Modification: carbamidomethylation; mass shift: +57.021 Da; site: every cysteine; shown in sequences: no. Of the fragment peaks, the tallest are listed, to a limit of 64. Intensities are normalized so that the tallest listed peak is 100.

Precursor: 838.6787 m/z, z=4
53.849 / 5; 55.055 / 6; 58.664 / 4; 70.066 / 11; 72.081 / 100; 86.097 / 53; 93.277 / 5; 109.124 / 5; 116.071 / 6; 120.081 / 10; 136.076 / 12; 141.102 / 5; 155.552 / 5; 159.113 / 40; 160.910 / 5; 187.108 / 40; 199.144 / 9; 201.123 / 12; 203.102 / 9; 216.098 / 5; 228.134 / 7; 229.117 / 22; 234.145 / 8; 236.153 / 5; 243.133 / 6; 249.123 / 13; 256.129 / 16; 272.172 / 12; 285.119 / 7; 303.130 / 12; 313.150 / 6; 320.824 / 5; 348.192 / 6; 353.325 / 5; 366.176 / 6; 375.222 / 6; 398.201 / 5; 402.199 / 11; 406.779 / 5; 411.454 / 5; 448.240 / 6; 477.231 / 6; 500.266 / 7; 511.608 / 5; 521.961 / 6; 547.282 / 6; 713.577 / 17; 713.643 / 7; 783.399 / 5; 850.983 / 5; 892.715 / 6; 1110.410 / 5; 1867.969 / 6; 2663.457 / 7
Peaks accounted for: 72.081: imm. V | 86.097: imm. L/I | 187.108: b2 | 159.113: a2 | 229.117: int. ID | 256.129: b3-H2O | 303.130: int. SSGA | 201.123: int. SI | 70.066: imm. P | 402.199: b5 | 313.150: b4-H2O | 243.133: int. IE | 547.282: y4 | 216.098: int. SGA | 783.399: b16²⁺
ID: VSSGASIIEEIHSAAIDPNATLLIATDDEDRK, 60%
Observed mass: 3350.686 Da

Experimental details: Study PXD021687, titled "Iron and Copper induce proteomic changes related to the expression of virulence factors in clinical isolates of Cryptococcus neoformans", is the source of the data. organism=Cryptococcus neoformans VNI. Experimental condition: strain: clinical isolate 2807 (VNI); material: cytoplasmic protein extract of yeast cells; medium: minimal medium. The digest was prepared with trypsin. Run on Q Exactive HF.